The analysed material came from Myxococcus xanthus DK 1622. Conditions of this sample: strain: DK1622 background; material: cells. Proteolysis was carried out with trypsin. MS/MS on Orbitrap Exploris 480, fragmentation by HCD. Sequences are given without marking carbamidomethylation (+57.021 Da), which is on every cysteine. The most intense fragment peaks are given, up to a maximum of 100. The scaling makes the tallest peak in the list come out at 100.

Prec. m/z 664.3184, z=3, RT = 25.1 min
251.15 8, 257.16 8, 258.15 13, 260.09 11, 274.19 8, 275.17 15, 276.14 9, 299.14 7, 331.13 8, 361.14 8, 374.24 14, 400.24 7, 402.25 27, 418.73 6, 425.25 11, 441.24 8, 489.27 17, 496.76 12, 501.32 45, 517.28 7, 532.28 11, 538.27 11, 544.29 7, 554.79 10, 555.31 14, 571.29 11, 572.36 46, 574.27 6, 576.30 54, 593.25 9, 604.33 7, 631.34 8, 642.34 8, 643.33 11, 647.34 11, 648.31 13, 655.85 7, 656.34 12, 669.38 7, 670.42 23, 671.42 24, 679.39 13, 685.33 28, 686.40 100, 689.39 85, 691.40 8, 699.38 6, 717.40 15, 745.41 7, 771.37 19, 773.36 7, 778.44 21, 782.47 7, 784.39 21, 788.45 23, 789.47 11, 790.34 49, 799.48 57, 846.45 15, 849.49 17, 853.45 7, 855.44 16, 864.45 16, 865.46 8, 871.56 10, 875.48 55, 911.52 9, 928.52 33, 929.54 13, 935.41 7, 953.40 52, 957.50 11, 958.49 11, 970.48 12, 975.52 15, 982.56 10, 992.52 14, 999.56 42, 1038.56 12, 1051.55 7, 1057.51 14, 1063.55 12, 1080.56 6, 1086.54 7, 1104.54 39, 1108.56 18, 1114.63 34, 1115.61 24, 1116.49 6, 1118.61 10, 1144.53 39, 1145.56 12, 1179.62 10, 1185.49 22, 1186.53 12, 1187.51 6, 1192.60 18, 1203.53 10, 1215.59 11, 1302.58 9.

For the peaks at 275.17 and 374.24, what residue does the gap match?
The gap amounts to 99.07; the matching residue is valine (V) at residue mass 99.07.

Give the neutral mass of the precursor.
1989.933 Da; that is (m/z − 1.00728) times 3.

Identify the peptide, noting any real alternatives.
KNMEASEYYSVLSDVQK
Confidence in the match: 99%
Not ruled out: none close

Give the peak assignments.
257.16 [y(2)-H2O], 258.15 [y(2)-NH3], 275.17 [y(2)], 374.24 [y(3)], 489.27 [y(4)], 574.27 [b(5)], 576.30 [y(5)], 593.25 [b(10)-H2O²⁺], 689.39 [y(6)], 788.45 [y(7)], 790.34 [b(7)], 875.48 [y(8)], 935.41 [b(8)-H2O], 953.40 [b(8)], 1038.56 [y(9)], 1185.49 [b(10)-H2O], 1302.58 [b(11)]
Another precursor seems to contribute: LKEASTSFQAELNAVQVR, 3+, precursor 664.36. Ions: 274.19 [y(2)], 501.32 [y(4)], 572.36 [y(5)], 686.40 [y(6)], 799.48 [y(7)], 864.45 [b(8)], 999.56 [y(9)]